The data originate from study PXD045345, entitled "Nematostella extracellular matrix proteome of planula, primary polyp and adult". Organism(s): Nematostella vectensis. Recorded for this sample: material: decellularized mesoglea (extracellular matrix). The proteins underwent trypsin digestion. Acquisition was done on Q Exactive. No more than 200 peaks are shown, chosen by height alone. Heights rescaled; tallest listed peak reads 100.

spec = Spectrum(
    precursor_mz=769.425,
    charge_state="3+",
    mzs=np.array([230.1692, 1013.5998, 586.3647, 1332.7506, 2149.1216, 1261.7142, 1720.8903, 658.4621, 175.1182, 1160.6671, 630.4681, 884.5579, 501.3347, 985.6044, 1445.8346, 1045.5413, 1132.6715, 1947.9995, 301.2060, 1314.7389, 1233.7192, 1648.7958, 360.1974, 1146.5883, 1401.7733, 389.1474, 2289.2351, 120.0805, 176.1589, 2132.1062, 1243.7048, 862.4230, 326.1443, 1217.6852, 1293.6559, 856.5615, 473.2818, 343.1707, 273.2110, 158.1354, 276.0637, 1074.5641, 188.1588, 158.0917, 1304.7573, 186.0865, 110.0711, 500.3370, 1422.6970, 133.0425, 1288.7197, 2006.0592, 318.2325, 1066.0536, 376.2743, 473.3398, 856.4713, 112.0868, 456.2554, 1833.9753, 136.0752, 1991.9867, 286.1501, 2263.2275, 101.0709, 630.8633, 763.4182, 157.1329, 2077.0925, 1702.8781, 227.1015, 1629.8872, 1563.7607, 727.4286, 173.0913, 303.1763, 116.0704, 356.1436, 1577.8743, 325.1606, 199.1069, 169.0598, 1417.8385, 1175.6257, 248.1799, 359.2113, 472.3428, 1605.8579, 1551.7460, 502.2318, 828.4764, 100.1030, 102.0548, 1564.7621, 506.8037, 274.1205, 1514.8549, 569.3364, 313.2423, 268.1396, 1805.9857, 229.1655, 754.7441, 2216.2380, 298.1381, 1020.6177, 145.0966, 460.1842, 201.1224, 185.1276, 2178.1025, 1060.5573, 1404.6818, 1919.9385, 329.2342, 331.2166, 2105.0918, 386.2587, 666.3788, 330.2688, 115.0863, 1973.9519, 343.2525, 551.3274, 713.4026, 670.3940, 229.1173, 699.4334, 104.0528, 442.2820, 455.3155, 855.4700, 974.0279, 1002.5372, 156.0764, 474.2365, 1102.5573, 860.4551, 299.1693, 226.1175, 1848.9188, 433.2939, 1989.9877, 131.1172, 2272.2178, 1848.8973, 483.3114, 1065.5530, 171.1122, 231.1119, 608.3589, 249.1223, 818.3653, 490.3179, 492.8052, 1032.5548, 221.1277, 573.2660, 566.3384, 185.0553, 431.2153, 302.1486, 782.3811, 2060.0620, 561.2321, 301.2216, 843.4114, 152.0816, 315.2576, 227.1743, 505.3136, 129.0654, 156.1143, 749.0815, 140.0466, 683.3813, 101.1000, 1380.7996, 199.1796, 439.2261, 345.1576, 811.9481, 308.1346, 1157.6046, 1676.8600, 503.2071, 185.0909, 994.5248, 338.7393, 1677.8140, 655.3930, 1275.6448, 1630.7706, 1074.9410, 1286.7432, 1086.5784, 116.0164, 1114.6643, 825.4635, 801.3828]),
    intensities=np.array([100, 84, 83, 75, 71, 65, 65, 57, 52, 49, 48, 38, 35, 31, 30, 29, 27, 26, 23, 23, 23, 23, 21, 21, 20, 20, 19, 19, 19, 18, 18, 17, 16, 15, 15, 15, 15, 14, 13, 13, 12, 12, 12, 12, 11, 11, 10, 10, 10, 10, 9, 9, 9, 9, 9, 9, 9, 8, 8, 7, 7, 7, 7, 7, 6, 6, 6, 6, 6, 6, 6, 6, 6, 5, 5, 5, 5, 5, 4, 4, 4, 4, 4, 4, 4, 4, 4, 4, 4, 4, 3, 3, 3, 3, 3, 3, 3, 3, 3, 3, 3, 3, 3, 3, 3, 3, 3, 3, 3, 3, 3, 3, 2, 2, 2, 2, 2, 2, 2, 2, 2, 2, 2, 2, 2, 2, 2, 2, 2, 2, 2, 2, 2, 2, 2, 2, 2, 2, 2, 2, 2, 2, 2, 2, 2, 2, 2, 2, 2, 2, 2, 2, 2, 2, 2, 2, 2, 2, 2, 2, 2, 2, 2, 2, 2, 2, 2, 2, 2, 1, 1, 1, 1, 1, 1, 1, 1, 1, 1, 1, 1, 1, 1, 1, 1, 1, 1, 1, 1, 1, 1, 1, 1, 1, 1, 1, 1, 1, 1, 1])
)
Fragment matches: 175.1182 = y1; 303.1763 = y2; 360.1974 = y3; 473.2818 = y4; 586.3647 = y5; 431.2153 = y7++; 1045.5413 = y9; 1146.5883 = y10; 1293.6559 = y11; 1422.6970 = y12; 1551.7460 = y13; 1648.7958 = y14; 2006.0592 = y15; 301.2060 = b1; 658.4621 = b2; 884.5579 = b4; 1013.5998 = b5; 1160.6671 = b6; 1261.7142 = b7; 1332.7506 = b8; 1445.8346 = b9; 1605.8579 = b10; 1720.8903 = b11; 1833.9753 = b12; 974.0279 = b13++; 1002.5372 = b14++; 158.0917 = y1-NH3; 286.1501 = y2-NH3; 343.1707 = y3-NH3; 456.2554 = y4-NH3; 569.3364 = y5-NH3; 683.3813 = y6-H2O; 843.4114 = y7-H2O; 1275.6448 = y11-H2O; 1404.6818 = y12-H2O; 1630.7706 = y14-H2O; 994.5248 = y15-H2O++; 1243.7048 = b7-H2O; 1314.7389 = b8-H2O; 1702.8781 = b11-H2O; 273.2110 = a1; 630.4681 = a2; 856.5615 = a4; 985.6044 = a5; 1132.6715 = a6; 1233.7192 = a7; 1304.7573 = a8; 1417.8385 = a9; 1577.8743 = a10; 1805.9857 = a12; 763.4182 = precursor-H2O+++; 145.0966 = TA-CO internal; 157.1329 = AL-CO internal; 171.1122 = LG internal; 173.0913 = TA internal; 185.1276 = AL internal; 186.0865 = GQ internal; 199.1069 = PE-CO internal; 199.1796 = LL-CO internal; 201.1224 = DL-CO internal; 221.1277 = FT-CO internal; 227.1015 = PE internal; 227.1743 = LL internal; 229.1173 = DL internal; 231.1119 = FT-H2O internal; 249.1223 = FT internal; 274.1205 = LC[Carbamidomethyl] internal; 276.0637 = C[Carbamidomethyl]D internal; 299.1693 = LGQ internal; 345.1576 = ALC[Carbamidomethyl] internal; 356.1436 = PEE internal; 389.1474 = LC[Carbamidomethyl]D internal; 455.3155 = K[TMT6plex]P internal; 460.1842 = ALC[Carbamidomethyl]D internal; 502.2318 = LC[Carbamidomethyl]DL internal; 713.4026 = K[TMT6plex]PEE internal; 101.0709 = Q immonium; 102.0548 = E immonium; 112.0868 = R-NH3 immonium; 120.0805 = F immonium; 133.0425 = C(cam) immonium; 230.1692 = whole tag
Candidate: [TMT6plex]-AK[TMT6plex]PEEFTALC[Carbamidomethyl]DLLGQR (99%)
Monoisotopic mass: 2305.2506 Da
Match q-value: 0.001
Measured neutral mass: 2305.253 Da
Specificity: one end was not made by the enzyme
Residues the ladder does not order: none